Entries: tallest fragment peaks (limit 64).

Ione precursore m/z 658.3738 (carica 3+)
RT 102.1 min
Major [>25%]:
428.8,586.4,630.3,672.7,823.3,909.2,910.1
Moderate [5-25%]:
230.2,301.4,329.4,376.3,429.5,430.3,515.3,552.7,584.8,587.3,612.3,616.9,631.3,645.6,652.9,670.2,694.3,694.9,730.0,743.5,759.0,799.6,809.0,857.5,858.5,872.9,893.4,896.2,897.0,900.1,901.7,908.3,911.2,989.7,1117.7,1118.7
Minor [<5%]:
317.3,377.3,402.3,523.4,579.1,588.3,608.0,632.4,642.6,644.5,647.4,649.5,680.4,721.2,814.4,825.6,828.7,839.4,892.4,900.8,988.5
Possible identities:
1. [+229.1629]-VWDINMENRPLK[+229.1629] [99%]
Elemental formula: C83[13C]8H147N21[15N]2O23S; Theoretical neutral mass: 1972.0970 Da; Error: +1.3 ppm; Intensity explained: 48%; Backbone bonds with an ion: 9 of 11; From protein: Serine/threonine-protein phosphatase 2A 55 kDa regulatory subunit B (PAPYR_2024, A0ABQ8UQM3); Protein's organism: Paratrimastix pyriformis; Order not shown by the fragments: N8-R9, P10-L11
Explained peaks:
376.3: y1
586.4: y3
428.8: y5^2+
672.7: y9^2+
730.0: y10^2+
823.3: y11^2+
515.3: b2
630.3: b3
743.5: b4
857.5: b5
988.5: b6
1117.7: b7
799.6: b11^2+
612.3: b3-H2O
301.4: a1
329.4: b1 or y6^3+
377.3: y1 isotope
587.3: y3 isotope
631.3: b3 isotope

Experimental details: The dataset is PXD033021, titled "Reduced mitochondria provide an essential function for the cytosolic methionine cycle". Organism of origin: Paratrimastix pyriformis. Experimental condition: material: cells; tmt channels: differential centrifugation subcellular fractions (LOPIT). Digest: trypsin. Setup: Orbitrap Fusion, CID. Fragment masses are of low resolution, good to about 0.5 m/z.